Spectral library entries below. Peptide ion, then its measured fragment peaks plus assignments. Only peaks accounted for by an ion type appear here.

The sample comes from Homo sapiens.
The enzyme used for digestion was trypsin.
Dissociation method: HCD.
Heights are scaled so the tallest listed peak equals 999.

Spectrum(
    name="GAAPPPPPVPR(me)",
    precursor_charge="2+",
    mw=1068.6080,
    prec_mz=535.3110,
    productMz=[129.0658,141.1022,167.1182,169.0971,182.0916,195.1133,200.1035,269.1596,290.1841,297.1560,338.7106,387.2367,394.2078,435.7632,473.2473,482.3094,579.3616,676.4133,773.4654,870.5214],
    RelativeIntensity=[78,64,78,68,26,190,101,34,195,74,521,614,11,999,13,57,161,439,456,99],
    ann=["b2","int AP-CO","int PP-CO","int AP","b3-H2O","int PP","b3","y2-NH3","y5^2","b4","y6^2","y7^2","b5","y8^2","b6-H2O","y4","y5","y6","y7","y8"]
)
Estimated probability: 99%